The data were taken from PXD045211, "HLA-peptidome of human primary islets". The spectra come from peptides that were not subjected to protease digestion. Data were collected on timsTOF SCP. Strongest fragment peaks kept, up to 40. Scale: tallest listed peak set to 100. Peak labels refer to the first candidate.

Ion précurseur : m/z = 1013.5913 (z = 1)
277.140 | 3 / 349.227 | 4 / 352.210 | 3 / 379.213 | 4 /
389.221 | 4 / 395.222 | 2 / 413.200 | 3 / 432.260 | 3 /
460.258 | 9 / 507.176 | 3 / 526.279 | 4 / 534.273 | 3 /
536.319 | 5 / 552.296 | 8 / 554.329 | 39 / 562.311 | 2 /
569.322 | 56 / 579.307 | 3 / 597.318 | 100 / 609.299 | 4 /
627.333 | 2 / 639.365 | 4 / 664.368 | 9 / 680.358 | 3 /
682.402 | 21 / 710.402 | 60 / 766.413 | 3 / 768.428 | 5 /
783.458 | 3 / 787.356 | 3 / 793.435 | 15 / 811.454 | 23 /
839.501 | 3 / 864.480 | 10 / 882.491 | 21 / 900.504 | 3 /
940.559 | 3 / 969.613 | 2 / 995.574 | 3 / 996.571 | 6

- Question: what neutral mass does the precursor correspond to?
  The neutral mass is 1012.584 Da, from (m/z − 1.00728) × 1.

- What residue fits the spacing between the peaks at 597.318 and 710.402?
  Here the gap is 113.084, a match for leucine or isoleucine (L/I) with its residue mass of 113.084.

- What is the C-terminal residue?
  The residue is leucine or isoleucine (L/I).

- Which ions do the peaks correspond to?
  y5 (554.33); y6 (682.40); b4 (460.26); b5 (597.32); b6 (710.40); b7 (811.45); b8 (882.49); y5-H2O (536.32); b5-H2O (579.31); b7-H2O (793.44); b8-H2O (864.48); a4 (432.26); a5 (569.32); a7 (783.46); prec-H2O (995.57); prec-NH3 (996.57); int QHI (379.21); int LFQ (389.22); int FQH (413.20); int LFQH (526.28)

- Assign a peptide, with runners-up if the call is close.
  ALFQHITAL
Estimated confidence: confident